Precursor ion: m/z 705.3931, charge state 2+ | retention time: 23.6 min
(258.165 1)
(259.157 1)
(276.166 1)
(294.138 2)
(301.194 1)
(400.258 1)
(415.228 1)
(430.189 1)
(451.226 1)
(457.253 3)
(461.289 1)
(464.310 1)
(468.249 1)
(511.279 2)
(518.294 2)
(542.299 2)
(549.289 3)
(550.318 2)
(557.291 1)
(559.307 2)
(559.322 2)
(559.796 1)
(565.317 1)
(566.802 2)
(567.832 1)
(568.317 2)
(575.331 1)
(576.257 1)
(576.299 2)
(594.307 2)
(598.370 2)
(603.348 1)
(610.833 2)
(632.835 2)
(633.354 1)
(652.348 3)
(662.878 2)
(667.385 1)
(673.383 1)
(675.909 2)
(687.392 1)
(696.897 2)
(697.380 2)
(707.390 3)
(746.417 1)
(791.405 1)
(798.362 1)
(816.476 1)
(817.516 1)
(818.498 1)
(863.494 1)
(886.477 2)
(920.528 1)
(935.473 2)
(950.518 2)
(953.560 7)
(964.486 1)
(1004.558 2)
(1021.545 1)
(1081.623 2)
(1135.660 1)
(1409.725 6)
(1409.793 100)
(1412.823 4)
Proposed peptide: SQIQHLKDAIEK
Match probability: 90%
Calculated monoisotopic mass: 1408.7674 Da
Mass error: +3.0 ppm
Share of listed intensity explained: 63%
Cleavages seen: 7 of 11
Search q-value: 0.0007
Precursor neutral mass: 1408.772 Da
Stretches of unproven order: S1-I3, K7-D8, E11-K12
Identified fragments:
(258.165 1) ?
(259.157 1) ?
(276.166 1) ?
(294.138 2) ?
(301.194 1) a3
(400.258 1) ?
(415.228 1) ?
(430.189 1) ?
(451.226 1) ?
(457.253 3) b4
(461.289 1) ?
(464.310 1) ?
(468.249 1) ?
(511.279 2) b9++
(518.294 2) ?
(542.299 2) ?
(549.289 3) ?
(550.318 2) ?
(557.291 1) y5-H2O
(559.307 2) b10-NH3++
(559.322 2) ?
(559.796 1) ?
(565.317 1) ?
(566.802 2) ?
(567.832 1) b10++
(568.317 2) ?
(575.331 1) ?
(576.257 1) ?
(576.299 2) b5-H2O
(594.307 2) b5
(598.370 2) ?
(603.348 1) ?
(610.833 2) ?
(632.835 2) ?
(633.354 1) ?
(652.348 3) ?
(662.878 2) ?
(667.385 1) ?
(673.383 1) ?
(675.909 2) ?
(687.392 1) ?
(696.897 2) precursor-NH3++
(697.380 2) ?
(707.390 3) b6
(746.417 1) ?
(791.405 1) ?
(798.362 1) ?
(816.476 1) y7
(817.516 1) ?
(818.498 1) ?
(863.494 1) ?
(886.477 2) ?
(920.528 1) ?
(935.473 2) ?
(950.518 2) b8
(953.560 7) y8
(964.486 1) ?
(1004.558 2) ?
(1021.545 1) b9
(1081.623 2) y9
(1135.660 1) ?
(1409.725 6) ?
(1409.793 100) precursor
(1412.823 4) ?

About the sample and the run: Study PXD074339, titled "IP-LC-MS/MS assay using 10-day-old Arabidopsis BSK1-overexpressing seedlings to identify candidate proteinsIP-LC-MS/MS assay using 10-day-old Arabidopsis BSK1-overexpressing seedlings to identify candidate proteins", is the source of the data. The sample originates from Arabidopsis thaliana. Digestion was done with trypsin. MS/MS on timsTOF Pro, fragmentation by CID.